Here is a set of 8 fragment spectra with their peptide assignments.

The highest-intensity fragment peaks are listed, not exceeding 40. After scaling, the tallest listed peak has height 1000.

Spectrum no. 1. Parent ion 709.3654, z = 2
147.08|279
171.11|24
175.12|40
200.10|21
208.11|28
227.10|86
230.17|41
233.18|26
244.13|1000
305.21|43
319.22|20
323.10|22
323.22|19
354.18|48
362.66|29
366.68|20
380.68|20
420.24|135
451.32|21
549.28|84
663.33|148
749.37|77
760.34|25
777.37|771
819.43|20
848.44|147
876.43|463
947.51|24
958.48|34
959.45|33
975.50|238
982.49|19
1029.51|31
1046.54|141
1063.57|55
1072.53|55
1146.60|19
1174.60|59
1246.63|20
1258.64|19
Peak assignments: {"147.08": "y(1)+ +Q", "244.13": "y(2)+ +P", "420.24": "b(1)+ +(tmtpro)-D", "549.28": "b(2)+ +E", "663.33": "b(3)+ +N", "777.37": "b(4)+ +N", "876.43": "b(5)+ +V", "975.50": "b(6)+ +V", "1046.54": "b(7)+ +A", "1174.60": "b(8)+ +Q", "227.10": "y(2)-NH3+", "354.18": "y(3)-H2O+", "760.34": "b(4)-NH3+", "958.48": "b(6)-NH3+", "1029.51": "b(7)-NH3+", "749.37": "a(4)+", "848.44": "a(5)+", "947.51": "a(6)+", "1146.60": "a(8)+", "171.11": "VA internal", "200.10": "AQ internal", "305.21": "whole tag"}
Peptide matches: {"(tmtpro)-DENNVVAQPQ": "near certain"}
Chemical formula: C53[13C]7H97N15[15N]2O22 | Protein: Zinc-alpha-2-glycoprotein (Azgp1, Q64726) | Species: Mus musculus

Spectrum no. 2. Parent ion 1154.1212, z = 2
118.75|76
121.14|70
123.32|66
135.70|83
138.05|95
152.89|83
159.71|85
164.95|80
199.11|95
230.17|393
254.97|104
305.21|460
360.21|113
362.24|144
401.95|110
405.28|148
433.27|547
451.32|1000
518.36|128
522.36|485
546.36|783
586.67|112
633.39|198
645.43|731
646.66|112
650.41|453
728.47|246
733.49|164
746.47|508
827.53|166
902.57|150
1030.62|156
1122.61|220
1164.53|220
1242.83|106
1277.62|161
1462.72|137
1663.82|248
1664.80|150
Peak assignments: {"451.32": "y(1)+ +K[+304.2071]", "522.36": "y(2)+ +A", "650.41": "y(3)+ +Q", "1164.53": "y(7)+", "1277.62": "y(8)+ +L", "362.24": "b(1)+ +[+304.2071]-G", "433.27": "b(2)+ +A", "546.36": "b(3)+ +L", "645.43": "b(4)+ +V", "746.47": "b(5)+ +T", "902.57": "b(7)+ +VG", "1030.62": "b(8)+ +Q", "633.39": "y(3)-NH3+", "728.47": "b(5)-H2O+", "827.53": "b(6)-H2O+", "405.28": "a(2)+", "518.36": "a(3)+", "305.21": "whole tag"}
Peptide matches: {"[+304.2071]-GALVTVGQLSC[+45.9877]YDQAK[+304.2071]": "very likely"}
Protein: Mitochondrial dicarboxylate carrier (Slc25a10, Q9QZD8) | Species: Mus musculus

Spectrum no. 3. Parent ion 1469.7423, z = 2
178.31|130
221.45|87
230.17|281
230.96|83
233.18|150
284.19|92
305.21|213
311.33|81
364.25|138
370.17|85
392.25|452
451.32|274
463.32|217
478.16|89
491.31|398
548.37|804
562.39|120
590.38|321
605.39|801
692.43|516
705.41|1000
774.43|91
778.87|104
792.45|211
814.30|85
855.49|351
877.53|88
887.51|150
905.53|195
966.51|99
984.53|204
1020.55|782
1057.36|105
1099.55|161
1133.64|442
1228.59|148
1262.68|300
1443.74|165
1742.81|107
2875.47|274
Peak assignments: {"451.32": "y(1)+ +K(tmtpro)", "548.37": "y(2)+ +P", "605.39": "y(3)+ +G", "692.43": "y(4)+ +S", "855.49": "y(5)+ +Y", "984.53": "y(6)+ +E", "1099.55": "y(7)+ +D", "1228.59": "y(8)+ +E", "392.25": "b(1)+ +(tmtpro)-S", "491.31": "b(2)+ +V", "590.38": "b(3)+ +V", "705.41": "b(4)+ +D", "792.45": "b(5)+ +S", "905.53": "b(6)+ +L", "1020.55": "b(7)+ +D", "1133.64": "b(8)+ +I", "1262.68": "b(9)+ +E", "966.51": "y(6)-H2O+", "774.43": "b(5)-H2O+", "887.51": "b(6)-H2O+", "364.25": "a(1)+", "463.32": "a(2)+", "562.39": "a(3)+", "877.53": "a(6)+", "305.21": "whole tag"}
Peptide matches: {"(tmtpro)-SVVDSLDIESM(ox)TIEDEYSGPK(tmtpro)": "near certain"}
Chemical formula: C114[13C]14H206N24[15N]4O47S | Protein: Serine/threonine-protein phosphatase 5 (Ppp5c, Q60676) | Species: Mus musculus

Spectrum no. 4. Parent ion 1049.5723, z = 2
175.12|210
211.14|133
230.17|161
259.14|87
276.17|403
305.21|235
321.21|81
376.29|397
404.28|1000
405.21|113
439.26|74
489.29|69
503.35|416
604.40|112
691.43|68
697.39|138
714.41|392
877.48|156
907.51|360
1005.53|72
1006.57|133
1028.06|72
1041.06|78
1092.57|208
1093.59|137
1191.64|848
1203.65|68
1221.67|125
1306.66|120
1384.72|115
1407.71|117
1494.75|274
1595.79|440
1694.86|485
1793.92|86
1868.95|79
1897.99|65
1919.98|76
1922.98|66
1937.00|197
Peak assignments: {"175.12": "y(1)+ +R", "276.17": "y(2)+ +T", "405.21": "y(3)+ +E", "714.41": "y(6)+ +PLV", "877.48": "y(7)+ +Y", "1005.53": "y(8)+ +Q", "1092.57": "y(9)+ +S", "1191.64": "y(10)+ +V", "1306.66": "y(11)+ +D", "1407.71": "y(12)+ +T", "1494.75": "y(13)+ +S", "1595.79": "y(14)+ +T", "1694.86": "y(15)+ +V", "404.28": "b(1)+ +(tmtpro)-V", "503.35": "b(2)+ +V", "604.40": "b(3)+ +T", "691.43": "b(4)+ +S", "907.51": "b(6)+ +TD", "1006.57": "b(7)+ +V", "1221.67": "b(9)+ +SQ", "1384.72": "b(10)+ +Y", "259.14": "y(2)-NH3+", "697.39": "y(6)-NH3+", "1203.65": "b(9)-H2O+", "376.29": "a(1)+", "1041.06": "precursor-NH3++", "211.14": "PL internal", "439.26": "PLVE internal", "305.21": "whole tag"}
Peptide matches: {"(tmtpro)-VVTSTDVSQYPLVETR": "near certain"}
Chemical formula: C86[13C]7H153N21[15N]2O31 | Protein: Chloride channel protein ClC-Ka (Clcnka, Q9WUB7) | Species: Mus musculus

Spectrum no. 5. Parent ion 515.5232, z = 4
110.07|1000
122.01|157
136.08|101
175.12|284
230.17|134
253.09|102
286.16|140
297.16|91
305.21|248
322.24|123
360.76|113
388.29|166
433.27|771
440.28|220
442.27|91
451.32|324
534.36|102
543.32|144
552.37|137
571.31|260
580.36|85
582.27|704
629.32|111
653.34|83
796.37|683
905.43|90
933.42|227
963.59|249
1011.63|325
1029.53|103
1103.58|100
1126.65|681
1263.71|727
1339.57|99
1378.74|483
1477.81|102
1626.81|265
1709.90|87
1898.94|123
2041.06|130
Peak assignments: {"175.12": "y(1)+ +R", "360.76": "y(3)++ +IK[+304.2071]", "963.59": "y(5)+ +NE", "1126.65": "y(6)+ +Y", "1263.71": "y(7)+ +H", "1378.74": "y(8)+ +D", "1477.81": "y(9)+ +V", "1626.81": "y(10)+ +C[+45.9877]", "433.27": "b(1)+ +[+304.2071]-Q", "582.27": "b(2)+ +C[+45.9877]", "796.37": "b(4)+ +VD", "933.42": "b(5)+ +H", "1339.57": "b(8)+ +YNE", "653.34": "a(3)+", "905.43": "a(5)+", "253.09": "DH internal", "110.07": "imm(H)", "136.08": "imm(Y)", "305.21": "whole tag"}
Peptide matches: {"[+304.2071]-QC[+45.9877]VDHYNEIK[+304.2071]R": "very likely"}
Protein: NADH dehydrogenase [ubiquinone] 1 alpha subcomplex subunit 10, mitochondrial (Ndufa10, Q99LC3) | Species: Mus musculus

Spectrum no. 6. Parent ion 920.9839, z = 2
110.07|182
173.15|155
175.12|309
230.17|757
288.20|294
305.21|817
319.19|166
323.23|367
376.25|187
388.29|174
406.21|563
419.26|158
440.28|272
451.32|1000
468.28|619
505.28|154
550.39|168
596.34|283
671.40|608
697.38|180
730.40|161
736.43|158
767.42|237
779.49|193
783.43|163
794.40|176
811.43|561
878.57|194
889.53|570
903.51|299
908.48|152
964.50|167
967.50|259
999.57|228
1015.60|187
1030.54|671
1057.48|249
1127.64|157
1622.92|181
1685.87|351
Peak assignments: {"451.32": "y(1)+ +K[+304.2071]", "671.40": "y(3)+ +GY", "1030.54": "y(6)+ +PC[+45.9877]I", "468.28": "b(1)+ +[+304.2071]-Y", "596.34": "b(2)+ +Q", "697.38": "b(3)+ +T", "811.43": "b(4)+ +N", "908.48": "b(5)+ +P", "1057.48": "b(6)+ +C[+45.9877]", "794.40": "b(4)-NH3+", "440.28": "a(1)+", "783.43": "a(4)+", "305.21": "whole tag"}
Peptide matches: {"[+304.2071]-YQTNPC[+45.9877]IGYK[+304.2071]": "very likely"}
Protein: Integrin beta-5 (Itgb5, O70309) | Species: Mus musculus

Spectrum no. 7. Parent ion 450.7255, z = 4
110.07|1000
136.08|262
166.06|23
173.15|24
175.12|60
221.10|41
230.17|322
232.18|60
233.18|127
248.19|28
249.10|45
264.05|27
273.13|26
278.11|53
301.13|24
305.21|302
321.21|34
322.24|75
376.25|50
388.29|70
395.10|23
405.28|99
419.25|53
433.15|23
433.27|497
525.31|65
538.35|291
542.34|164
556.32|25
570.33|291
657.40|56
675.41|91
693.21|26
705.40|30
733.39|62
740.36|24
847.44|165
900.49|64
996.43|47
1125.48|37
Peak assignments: {"538.35": "y(2)+ +SK[+304.2071]", "675.41": "y(3)+ +H", "433.27": "b(1)+ +[+304.2071]-Q", "570.33": "b(2)+ +H", "733.39": "b(3)+ +Y", "847.44": "b(4)+ +N", "996.43": "b(5)+ +C[+45.9877]", "1125.48": "b(6)+ +E", "657.40": "y(3)-H2O+", "405.28": "a(1)+", "542.34": "a(2)+", "705.40": "a(3)+", "264.05": "NC[+45.9877] internal", "273.13": "HY-CO internal", "278.11": "YN internal", "301.13": "HY internal", "110.07": "imm(H)", "136.08": "imm(Y)", "305.21": "whole tag"}
Peptide matches: {"[+304.2071]-QHYNC[+45.9877]EHSK[+304.2071]": "very likely"}
Protein: Serpin H1 (Serpinh1, P19324) | Species: Mus musculus

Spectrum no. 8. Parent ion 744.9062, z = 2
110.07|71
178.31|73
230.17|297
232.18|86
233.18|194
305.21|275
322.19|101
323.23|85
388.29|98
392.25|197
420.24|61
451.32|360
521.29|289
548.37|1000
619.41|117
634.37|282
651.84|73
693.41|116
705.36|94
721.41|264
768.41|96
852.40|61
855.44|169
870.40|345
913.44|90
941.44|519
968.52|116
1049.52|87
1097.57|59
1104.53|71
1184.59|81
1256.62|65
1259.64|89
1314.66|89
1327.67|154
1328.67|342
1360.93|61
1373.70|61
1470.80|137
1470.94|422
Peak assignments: {"451.32": "y(1)+ +K[+304.2071]", "548.37": "y(2)+ +P", "619.41": "y(3)+ +A", "768.41": "y(4)+ +C[+45.9877]", "855.44": "y(5)+ +S", "968.52": "y(6)+ +L", "1097.57": "y(7)+ +E", "392.25": "b(1)+ +[+304.2071]-S", "521.29": "b(2)+ +E", "634.37": "b(3)+ +L", "721.41": "b(4)+ +S", "870.40": "b(5)+ +C[+45.9877]", "941.44": "b(6)+ +A", "852.40": "b(5)-H2O+", "693.41": "a(4)+", "913.44": "a(6)+", "305.21": "whole tag"}
Peptide matches: {"[+304.2071]-SELSC[+45.9877]APK[+304.2071]": "very likely"}
Protein: Coronin-1C (Coro1c, Q9WUM4) | Species: Mus musculus

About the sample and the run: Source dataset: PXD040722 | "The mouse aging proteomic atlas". Sample source (organism): Mus musculus. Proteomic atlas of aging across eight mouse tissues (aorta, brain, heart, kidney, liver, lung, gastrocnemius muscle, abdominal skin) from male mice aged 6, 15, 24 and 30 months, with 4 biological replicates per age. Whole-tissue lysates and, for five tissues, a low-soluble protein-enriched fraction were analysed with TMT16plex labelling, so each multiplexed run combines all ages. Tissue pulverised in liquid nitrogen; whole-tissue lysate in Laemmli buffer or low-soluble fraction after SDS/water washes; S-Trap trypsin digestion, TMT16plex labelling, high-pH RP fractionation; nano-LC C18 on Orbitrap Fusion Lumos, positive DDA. The digestion used trypsin. Spectra were acquired on Orbitrap Fusion Lumos.